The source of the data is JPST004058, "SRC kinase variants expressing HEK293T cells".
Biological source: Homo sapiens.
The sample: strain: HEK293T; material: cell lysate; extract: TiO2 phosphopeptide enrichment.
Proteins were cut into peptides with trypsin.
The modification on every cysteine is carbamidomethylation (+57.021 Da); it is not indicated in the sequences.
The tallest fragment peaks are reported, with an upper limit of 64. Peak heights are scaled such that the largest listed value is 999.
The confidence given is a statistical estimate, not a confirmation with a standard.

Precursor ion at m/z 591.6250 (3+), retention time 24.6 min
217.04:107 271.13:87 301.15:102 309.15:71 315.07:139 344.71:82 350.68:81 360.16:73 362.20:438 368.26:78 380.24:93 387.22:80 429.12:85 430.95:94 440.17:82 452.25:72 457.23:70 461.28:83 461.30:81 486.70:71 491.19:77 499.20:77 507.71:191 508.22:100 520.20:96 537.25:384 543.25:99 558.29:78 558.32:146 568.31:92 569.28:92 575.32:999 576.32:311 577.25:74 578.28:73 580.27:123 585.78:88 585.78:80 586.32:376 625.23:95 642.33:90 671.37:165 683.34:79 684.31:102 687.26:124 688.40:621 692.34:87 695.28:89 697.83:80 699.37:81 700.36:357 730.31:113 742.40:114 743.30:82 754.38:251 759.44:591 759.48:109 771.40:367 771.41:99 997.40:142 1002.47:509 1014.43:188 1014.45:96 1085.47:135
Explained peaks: 362.20 = y3 +SQK, 461.28 = y4 +V, 575.32 = y5 +N, 688.40 = y6 +I, 344.71 = y6 2+, 759.44 = y7 +A, 1002.47 = y8 +Y(+79.97), 537.25 = y9 2+ +A, 586.32 = b6, 700.36 = b7 +N, 350.68 = b7 2+, 771.40 = b8 +A, 1014.43 = b9 +Y(+79.97), 507.71 = b9 2+, 1085.47 = b10 +A, 543.25 = b10 2+, 558.29 = y5-NH3, 671.37 = y6-NH3, 742.40 = y7-NH3, 568.31 = b6-H2O, 683.34 = b7-NH3, 754.38 = b8-NH3, 997.40 = b9-NH3, 499.20 = b9-NH3 2+, 697.83 = b13-NH3 2+, 558.32 = a6, 301.15 = int. SVN, 315.07 = int. AY(+79.97)
First choice: KVDGSVNAY(+79.97)AINVSQK, 0.99
Mods: phosphorylation on Y9; Error: +1.5 ppm; Explained intensity: 67%; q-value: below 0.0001; Protein match: U4/U6.U5 small nuclear ribonucleoprotein 27 kDa protein (SNRNP27, Q8WVK2); Measured neutral mass: 1771.853 Da